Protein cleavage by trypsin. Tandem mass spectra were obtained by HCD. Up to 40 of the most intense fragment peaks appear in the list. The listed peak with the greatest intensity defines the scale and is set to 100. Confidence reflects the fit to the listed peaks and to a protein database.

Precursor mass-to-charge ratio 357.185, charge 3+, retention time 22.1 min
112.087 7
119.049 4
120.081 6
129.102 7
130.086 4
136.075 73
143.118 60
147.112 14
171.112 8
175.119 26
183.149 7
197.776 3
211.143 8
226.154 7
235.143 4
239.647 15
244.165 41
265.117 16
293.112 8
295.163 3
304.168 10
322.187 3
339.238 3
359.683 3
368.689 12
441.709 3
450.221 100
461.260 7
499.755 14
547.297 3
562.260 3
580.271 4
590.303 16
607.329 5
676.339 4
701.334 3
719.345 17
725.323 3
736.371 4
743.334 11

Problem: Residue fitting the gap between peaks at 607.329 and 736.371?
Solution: The interval measures 129.042 and matches glutamate (E), residue mass 129.043.

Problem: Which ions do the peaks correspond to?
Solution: y_1 (175.119), y_3^2 (239.647), y_4 (607.329), y_4^2 (304.168), y_5 (736.371), y_5^2 (368.689), y_6^2 (450.221), y_7^2 (499.755), b_2 (171.112), y_3-17 (461.260), y_4-17 (590.303), y_4-18^2 (295.163), y_5-17 (719.345), y_5-18^2 (359.683), y_6-17^2 (441.709), a_2 (143.118), internal YE-28 (265.117), internal YE (293.112), internal EEFR (562.260), imm R-17 (112.087), imm F (120.081), imm Y (136.075)

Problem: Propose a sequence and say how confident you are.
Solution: AVYEEFRR
Confidence in the match: 0.99

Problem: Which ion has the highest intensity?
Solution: m/z 450.221 represents y_6^2, namely the last 6 residues (YEEFRR), charge 2+.

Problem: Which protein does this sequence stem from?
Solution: E3 ISG15--protein ligase HERC5 (HERC5, Q9UII4), residues 879 to 886.

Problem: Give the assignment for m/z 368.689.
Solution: m/z 368.689 corresponds to y_5^2, i.e. the last 5 residues (EEFRR), charge 2+.